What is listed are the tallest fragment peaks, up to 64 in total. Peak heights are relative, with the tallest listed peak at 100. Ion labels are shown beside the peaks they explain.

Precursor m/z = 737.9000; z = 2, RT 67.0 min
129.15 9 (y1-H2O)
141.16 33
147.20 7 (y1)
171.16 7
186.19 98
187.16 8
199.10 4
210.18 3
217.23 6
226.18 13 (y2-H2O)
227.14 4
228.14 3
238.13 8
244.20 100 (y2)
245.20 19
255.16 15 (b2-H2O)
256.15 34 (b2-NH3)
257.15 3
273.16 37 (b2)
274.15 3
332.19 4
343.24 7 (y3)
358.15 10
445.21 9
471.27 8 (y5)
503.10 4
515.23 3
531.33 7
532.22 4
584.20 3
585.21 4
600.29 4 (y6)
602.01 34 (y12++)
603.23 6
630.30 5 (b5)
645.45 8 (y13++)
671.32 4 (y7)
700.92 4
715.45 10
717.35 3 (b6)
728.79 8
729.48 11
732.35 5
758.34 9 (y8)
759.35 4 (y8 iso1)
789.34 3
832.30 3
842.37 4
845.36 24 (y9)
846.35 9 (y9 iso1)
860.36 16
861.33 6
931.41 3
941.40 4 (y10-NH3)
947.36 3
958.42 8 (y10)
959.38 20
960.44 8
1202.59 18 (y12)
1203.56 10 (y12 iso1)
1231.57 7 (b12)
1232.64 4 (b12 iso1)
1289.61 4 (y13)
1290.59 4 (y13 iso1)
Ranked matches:
1. K(+57.02)SPFLSSAEGAVPK: tentative, 60%
2. (+57.02)-KSPFLSSAEGAVPK: doubtful, 30%
Same sequence; the site is what is uncertain.
Measured neutral mass: 1473.785 Da

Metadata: For digestion, trypsin was used. Fragmentation mode: HCD. Low-resolution MS/MS; allow 0.5 m/z on fragment masses.